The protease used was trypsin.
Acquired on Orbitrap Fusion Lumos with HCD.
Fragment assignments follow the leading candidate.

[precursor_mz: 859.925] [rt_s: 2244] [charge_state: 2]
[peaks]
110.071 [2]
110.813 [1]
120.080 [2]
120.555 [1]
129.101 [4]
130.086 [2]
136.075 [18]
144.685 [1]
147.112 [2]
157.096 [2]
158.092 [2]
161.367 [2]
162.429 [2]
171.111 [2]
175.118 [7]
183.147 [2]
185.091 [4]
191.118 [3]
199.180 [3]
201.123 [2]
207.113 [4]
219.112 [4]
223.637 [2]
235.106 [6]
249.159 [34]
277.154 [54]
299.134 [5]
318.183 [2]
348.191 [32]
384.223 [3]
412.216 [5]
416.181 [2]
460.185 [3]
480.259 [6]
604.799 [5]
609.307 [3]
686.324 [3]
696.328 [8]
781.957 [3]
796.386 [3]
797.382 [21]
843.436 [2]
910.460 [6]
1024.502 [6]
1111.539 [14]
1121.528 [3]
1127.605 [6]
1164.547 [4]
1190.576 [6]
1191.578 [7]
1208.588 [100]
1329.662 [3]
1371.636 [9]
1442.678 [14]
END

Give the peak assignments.
175.12 y1 +R, 480.26 y4 +TGF, 609.31 y5 +E, 696.33 y6 +S, 797.38 y7 +T, 910.46 y8 +I, 1024.50 y9 +N, 1111.54 y10 +S, 1208.59 y11 +P, 604.80 y11²⁺, 1371.64 y12 +Y, 686.32 y12²⁺, 1442.68 y13 +A, 277.15 b2 +IY, 348.19 b3 +A, 158.09 y1-NH3, 1190.58 y11-H2O, 1191.58 y11-NH3, 249.16 a2, 157.10 internal-PS-CO, 185.09 internal-PS, 207.11 internal-YA-CO, 235.11 internal-YA, 299.13 internal-PSN, 412.22 internal-PSNI, 120.08 Imm-F, 136.08 Imm-Y

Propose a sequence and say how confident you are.
IYAYPSNITSETGFR
Chance of being right: 99%

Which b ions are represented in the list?
b2 and b3.